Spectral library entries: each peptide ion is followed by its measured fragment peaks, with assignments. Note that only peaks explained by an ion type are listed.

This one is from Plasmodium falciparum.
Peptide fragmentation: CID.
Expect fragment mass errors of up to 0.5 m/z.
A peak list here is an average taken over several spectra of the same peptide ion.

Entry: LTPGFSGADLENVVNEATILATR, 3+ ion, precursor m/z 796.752
276.3  16.4% y2+; 347.2  28.2% y3+; 460.3  46.3% y4+; 573.4  27.9% y5+
674.5  43.1% y6+; 745.4  36.0% y7+; 758.3  62.7% b15++; 858.0  23.4% b17++
899.7  45.6% b18-H2O++; 908.7  38.1% b18++; 956.2  96.2% b19-H2O++; 988.5  59.9% y9+
1021.5  52.5% b20++; 1087.6  100.0% y10+
ID confidence: very high, 99%

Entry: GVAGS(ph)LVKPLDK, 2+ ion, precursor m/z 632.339
262.3  5.0% y2+; 285.2  2.0% b4+; 452.2  4.8% b5+; 454.3  14.9% y4-H2O+
455.4  5.5% y4-H2O+ isotope; 467.3  15.3% b6-H3PO4+; 468.3  3.0% b6-H3PO4+ isotope; 470.0  38.1% y9-H3PO4++
472.3  100.0% y4+; 473.3  15.5% y4+ isotope; 505.5  83.7% y10-H3PO4++; 554.3  16.7% y10++
566.2  88.0% b7-H3PO4+; 567.3  20.8% b7-H3PO4+ isotope; 600.3  4.5% y5+; 623.6  23.1% precursor-H2O++
664.4  4.4% b7+; 681.4  3.4% y6-H2O+; 694.4  4.4% b8-H3PO4+; 699.5  11.5% y6+
700.3  2.0% y6+ isotope; 792.3  19.6% b8+; 793.4  5.3% b8+ isotope; 812.6  4.6% y7+
813.5  2.6% y7+ isotope; 881.5  2.0% y8-H3PO4+; 904.5  4.8% b10-H3PO4+; 938.5  7.5% y9-H3PO4+
939.5  2.8% y9-H3PO4+ isotope; 1002.4  2.7% b10+; 1009.5  8.3% y10-H3PO4+; 1010.3  5.6% y10-H3PO4+ isotope
1019.5  12.2% b11-H3PO4+ or y9-NH3+; 1117.5  9.3% b11+; 1118.7  4.7% b11+ isotope
ID confidence: very high, 99%

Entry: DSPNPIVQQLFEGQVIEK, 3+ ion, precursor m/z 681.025
276.2  9.0% y2+; 389.4  19.7% y3+; 390.3  6.7% y3+ isotope; 414.0  16.3% b4+
475.2  19.5% y8++; 488.4  6.8% y4+; 547.1  16.5% b10++; 596.2  25.7% y10++
606.4  12.3% b6-H2O+; 607.2  3.7% b6-H2O+ isotope; 620.5  16.2% b11++; 673.5  22.9% y6+
705.3  11.4% b7-H2O+; 709.6  30.2% y12++; 723.3  41.4% b7+; 784.5  5.6% y7-H2O+
802.5  18.5% y7+; 814.6  100.0% y14++; 826.8  27.1% b15++; 883.7  27.6% b16++
920.0  26.3% y16++; 948.5  9.4% b17++; 949.6  14.6% y8+; 950.5  9.0% y8+ isotope
ID confidence: very high, 99%